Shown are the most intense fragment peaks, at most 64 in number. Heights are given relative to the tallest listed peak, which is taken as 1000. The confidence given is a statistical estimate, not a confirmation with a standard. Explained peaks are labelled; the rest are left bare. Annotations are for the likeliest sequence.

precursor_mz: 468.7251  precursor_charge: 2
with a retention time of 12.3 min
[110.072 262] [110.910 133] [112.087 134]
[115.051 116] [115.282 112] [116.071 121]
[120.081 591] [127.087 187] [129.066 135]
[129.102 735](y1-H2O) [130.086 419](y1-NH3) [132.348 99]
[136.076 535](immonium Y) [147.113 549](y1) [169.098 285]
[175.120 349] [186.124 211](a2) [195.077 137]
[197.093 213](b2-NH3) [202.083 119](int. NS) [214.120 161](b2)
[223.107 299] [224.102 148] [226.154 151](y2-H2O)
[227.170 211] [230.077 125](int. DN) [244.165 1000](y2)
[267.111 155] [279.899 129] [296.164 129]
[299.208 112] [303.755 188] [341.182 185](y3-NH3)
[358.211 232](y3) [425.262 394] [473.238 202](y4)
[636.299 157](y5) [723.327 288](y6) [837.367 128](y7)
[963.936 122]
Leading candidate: VNSYDNPK (confidence 99%)
Mods: none
Elemental formula: C40H61N11O15
Precursor mass error: +0.8 ppm
Bonds covered: 7 of 7
Protein match: Cytochrome P450 9b2 (Cyp9b2, Q9V4I1)
Protein positions: 199-206
Taxon: Drosophila melanogaster
Stretches of unproven order: none

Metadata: The sample comes from Drosophila melanogaster. Conditions of this sample: extract: affinity pull-down. The proteins were cleaved with trypsin. The instrument in this experiment was Q Exactive; ions were fragmented by HCD.